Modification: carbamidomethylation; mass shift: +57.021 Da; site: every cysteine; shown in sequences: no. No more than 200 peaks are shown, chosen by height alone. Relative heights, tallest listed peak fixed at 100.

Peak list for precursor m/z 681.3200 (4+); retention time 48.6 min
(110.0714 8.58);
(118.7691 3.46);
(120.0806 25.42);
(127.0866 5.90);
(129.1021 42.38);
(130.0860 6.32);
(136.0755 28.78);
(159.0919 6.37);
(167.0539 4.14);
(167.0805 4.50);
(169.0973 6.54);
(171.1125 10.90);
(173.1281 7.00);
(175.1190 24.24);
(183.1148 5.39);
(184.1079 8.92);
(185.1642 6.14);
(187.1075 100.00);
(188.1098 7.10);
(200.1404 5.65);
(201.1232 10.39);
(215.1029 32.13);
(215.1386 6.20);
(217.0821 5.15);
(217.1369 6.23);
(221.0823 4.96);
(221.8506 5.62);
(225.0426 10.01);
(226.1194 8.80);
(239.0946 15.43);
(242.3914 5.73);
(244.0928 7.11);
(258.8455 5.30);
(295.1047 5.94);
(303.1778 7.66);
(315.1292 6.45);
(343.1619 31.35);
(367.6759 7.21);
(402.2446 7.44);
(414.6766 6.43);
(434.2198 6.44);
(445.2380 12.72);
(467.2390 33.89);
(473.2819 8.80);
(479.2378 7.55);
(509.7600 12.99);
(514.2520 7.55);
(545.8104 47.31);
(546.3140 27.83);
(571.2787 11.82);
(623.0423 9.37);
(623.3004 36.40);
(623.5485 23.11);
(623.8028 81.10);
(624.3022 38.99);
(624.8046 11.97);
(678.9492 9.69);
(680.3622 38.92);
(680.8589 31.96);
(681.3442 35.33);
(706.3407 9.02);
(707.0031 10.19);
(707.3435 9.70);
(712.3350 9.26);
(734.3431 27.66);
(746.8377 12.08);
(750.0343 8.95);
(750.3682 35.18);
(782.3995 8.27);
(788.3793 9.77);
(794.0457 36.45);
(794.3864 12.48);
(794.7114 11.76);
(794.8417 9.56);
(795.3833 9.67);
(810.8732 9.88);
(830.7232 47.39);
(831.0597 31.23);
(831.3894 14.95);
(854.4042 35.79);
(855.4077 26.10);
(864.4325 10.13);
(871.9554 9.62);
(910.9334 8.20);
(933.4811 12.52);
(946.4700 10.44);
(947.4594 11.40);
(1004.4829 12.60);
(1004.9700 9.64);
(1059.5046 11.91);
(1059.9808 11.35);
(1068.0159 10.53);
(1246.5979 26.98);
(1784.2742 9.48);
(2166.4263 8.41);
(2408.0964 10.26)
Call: DVQMLQ[+0.9840]DAISKMDPTDAKYHMQR
Posterior probability: 0.65
Other contenders: DVQMLQDAISKMDPTDAKYHMQR via the M+1 peak (confidence 0.35)
A deamidated peptide is hard to tell from a heavier isotope of the unmodified one.
Taxon: Homo sapiens
Precursor neutral mass: 2721.251 Da
Peak labels under the best match: 175.1190 -> y1, 303.1778 -> y2, 434.2198 -> y3, 571.2787 -> y4, 734.3431 -> y5, 367.6759 -> y5²⁺, 933.4811 -> y7, 467.2390 -> y7²⁺, 1246.5979 -> y10, 623.8028 -> y10²⁺, 746.8377 -> y12²⁺, 810.8732 -> y13²⁺, 854.4042 -> y14²⁺, 910.9334 -> y15²⁺, 946.4700 -> y16²⁺, 750.3682 -> y19³⁺, 794.0457 -> y20³⁺, 215.1029 -> b2, 343.1619 -> b3, 1059.5046 -> y18-H2O²⁺, 1059.9808 -> y18-NH3²⁺, 187.1075 -> a2, 173.1281 -> internal-IS-CO, 183.1148 -> internal-IS-H2O, 200.1404 -> internal-AK, 201.1232 -> internal-IS, 217.0821 -> internal-TD, 110.0714 -> H immonium, 136.0755 -> Y immonium, 188.1098 -> a2 13C, 624.3022 -> y10²⁺ 13C, 624.8046 -> y10²⁺ 13C2, 794.3864 -> y20³⁺ 13C

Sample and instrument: The specimen is from Homo sapiens. Proteins were digested with trypsin. Fragmentation = HCD.